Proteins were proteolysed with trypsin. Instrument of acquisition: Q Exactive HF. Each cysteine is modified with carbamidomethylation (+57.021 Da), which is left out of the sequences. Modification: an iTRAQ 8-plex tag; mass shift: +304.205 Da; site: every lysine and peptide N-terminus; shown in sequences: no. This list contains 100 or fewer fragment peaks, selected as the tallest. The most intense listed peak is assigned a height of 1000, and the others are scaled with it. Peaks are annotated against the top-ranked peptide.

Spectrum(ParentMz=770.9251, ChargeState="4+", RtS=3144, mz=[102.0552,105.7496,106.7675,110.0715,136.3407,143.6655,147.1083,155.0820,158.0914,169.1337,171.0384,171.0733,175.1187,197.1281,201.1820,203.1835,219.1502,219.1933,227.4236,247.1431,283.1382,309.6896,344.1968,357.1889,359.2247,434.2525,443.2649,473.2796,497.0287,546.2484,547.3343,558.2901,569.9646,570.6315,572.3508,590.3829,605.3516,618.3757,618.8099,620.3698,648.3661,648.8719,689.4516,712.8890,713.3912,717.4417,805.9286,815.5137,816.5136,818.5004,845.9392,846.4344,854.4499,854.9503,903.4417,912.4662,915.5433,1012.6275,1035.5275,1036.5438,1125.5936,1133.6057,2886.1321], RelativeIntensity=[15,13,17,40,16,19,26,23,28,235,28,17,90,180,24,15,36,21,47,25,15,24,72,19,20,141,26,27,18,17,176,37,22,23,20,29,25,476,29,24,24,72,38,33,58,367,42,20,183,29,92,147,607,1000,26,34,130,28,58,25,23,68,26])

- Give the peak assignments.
  y1 = 175.1187, y4 = 473.2796, y5 = 572.3508, y7 = 818.5004, y8 = 915.5433, y11++ = 648.3661, y12++ = 712.8890, y14++ = 805.9286, y15++ = 854.4499, y15+++ = 569.9646, b1 = 434.2525, b2 = 547.3343, b3 = 618.3757, b4 = 717.4417, b5 = 816.5136, b7 = 1012.6275, y1-NH3 = 158.0914, y3-NH3 = 357.1889, y15-NH3++ = 845.9392, y16-NH3++ = 903.4417, a3 = 590.3829, a4 = 689.4516, int PG = 155.0820, int VP-CO = 169.1337, int VP = 197.1281, int VF-CO = 219.1502, int VF = 247.1431, int PVF = 344.1968, int VPVF = 443.2649, int PVFVD = 558.2901, immonium E = 102.0552, immonium H = 110.0715, y15-NH3++ iso1 = 846.4344, y15++ iso1 = 854.9503

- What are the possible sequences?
  ELAVVPVFVDPGEESHRPFVVVQAR, 0.99

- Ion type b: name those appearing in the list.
  b1, b2, b3, b4, b5 and b7.

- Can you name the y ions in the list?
  y1, y4, y5, y7, y8, y11, y12, y14 and y15.